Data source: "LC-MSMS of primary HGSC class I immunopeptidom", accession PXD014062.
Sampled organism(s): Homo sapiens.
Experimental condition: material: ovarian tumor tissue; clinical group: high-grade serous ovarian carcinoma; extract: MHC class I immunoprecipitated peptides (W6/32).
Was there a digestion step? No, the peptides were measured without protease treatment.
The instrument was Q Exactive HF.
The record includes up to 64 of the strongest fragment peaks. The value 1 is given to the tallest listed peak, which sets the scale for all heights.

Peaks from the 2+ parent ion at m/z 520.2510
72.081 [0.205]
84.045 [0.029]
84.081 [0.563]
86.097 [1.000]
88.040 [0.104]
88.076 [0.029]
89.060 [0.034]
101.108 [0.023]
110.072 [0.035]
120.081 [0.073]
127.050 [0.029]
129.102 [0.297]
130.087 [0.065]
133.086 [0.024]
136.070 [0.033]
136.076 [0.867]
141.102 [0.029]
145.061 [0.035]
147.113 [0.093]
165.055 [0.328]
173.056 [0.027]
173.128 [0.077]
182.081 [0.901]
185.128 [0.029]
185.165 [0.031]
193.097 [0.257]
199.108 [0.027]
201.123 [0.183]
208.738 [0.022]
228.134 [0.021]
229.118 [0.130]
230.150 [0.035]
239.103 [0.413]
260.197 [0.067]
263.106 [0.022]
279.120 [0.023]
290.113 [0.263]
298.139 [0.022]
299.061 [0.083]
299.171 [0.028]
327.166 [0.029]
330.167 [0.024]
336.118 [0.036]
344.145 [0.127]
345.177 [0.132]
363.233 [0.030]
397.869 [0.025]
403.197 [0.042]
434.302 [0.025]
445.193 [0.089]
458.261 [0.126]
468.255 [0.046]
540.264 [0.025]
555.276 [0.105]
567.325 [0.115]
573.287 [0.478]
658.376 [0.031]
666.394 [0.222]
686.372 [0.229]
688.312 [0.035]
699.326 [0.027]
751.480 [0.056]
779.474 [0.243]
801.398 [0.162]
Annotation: 182.081 -> y_1 +Y, 239.103 -> y_2 +G, 230.150 -> b_2 +KT, 345.177 -> b_3 +D, 458.261 -> b_4 +L, 573.287 -> b_5 +D, 686.372 -> b_6 +L, 801.398 -> b_7 +D, 336.118 -> y_3-H2O, 327.166 -> b_3-H2O, 555.276 -> b_5-H2O, 101.108 -> a_1, 658.376 -> a_6, 145.061 -> int DG-CO, 173.056 -> int DG, 201.123 -> int DL-CO, 229.118 -> int DL, 330.167 -> int TDL, 344.145 -> int DLD, 445.193 -> int TDLD, 84.081 -> immonium K-NH3, 86.097 -> immonium L/I, 88.040 -> immonium D, 136.076 -> immonium Y
First choice: KTDLDLDGY
Reliability: very strong
Mods: none; Theoretical neutral mass: 1038.4870 Da; Matched intensity: 65%; Cleavages seen: 7 of 8; Species: Homo sapiens; Order taken from the database: K1-T2